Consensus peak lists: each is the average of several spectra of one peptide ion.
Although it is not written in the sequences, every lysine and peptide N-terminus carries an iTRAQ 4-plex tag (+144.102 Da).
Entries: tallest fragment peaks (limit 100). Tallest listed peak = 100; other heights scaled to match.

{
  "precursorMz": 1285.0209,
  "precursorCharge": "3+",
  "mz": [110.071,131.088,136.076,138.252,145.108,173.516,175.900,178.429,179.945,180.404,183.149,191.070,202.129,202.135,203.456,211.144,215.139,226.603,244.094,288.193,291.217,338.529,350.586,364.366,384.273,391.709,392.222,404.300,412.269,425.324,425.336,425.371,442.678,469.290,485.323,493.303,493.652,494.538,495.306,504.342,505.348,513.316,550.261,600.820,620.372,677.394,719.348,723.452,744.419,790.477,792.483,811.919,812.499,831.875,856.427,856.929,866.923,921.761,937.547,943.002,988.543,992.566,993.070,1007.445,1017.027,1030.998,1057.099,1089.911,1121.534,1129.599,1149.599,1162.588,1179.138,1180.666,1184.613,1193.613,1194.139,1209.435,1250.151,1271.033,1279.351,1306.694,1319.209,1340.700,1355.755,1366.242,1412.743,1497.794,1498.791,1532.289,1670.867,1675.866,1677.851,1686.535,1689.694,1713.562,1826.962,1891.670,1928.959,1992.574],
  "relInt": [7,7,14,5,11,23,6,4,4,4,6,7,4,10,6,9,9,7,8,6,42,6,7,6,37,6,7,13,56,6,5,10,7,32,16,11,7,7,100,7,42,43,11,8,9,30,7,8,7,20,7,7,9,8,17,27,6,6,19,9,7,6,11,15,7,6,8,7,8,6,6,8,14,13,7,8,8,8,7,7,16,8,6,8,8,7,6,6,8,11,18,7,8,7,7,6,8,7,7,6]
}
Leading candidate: GPLTPLNEYILIQKDEAGDTTDSGVFIGDTLK - 0.99
Calculated mass: 3852.0410 Da
Residues whose order the peaks leave open: P2-L3, P5-L6, N7-Y9, I12-D15, A17-D19, T20-D22, S23-V25
Peaks accounted for: 136.076 [imm(Y)], 145.108 [cleaved tag], 183.149 [internal PL-CO], 202.129 [b1], 211.144 [internal PL], 215.139 [internal LT], 244.094 [internal NE], 291.217 [y1], 384.273 [a3], 404.300 [y2], 412.269 [b3], 485.323 [a4], 495.306 [b4-H2O], 505.348 [y3], 513.316 [b4], 620.372 [y4], 677.394 [y5], 723.452 [b6], 790.477 [y6], 937.547 [y7], 992.566 [b15^2], 993.070 [b15^2 isotope], 1057.099 [b16^2], 1129.599 [b9], 1180.666 [y10], 1279.351 [precursor-NH3^3], 1355.755 [b11], 1497.794 [y13], 1498.791 [y13 isotope], 1532.289 [b26^2], 1670.867 [y28^2]

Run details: The sample material stems from Plasmodium falciparum. Acquired with HCD fragmentation.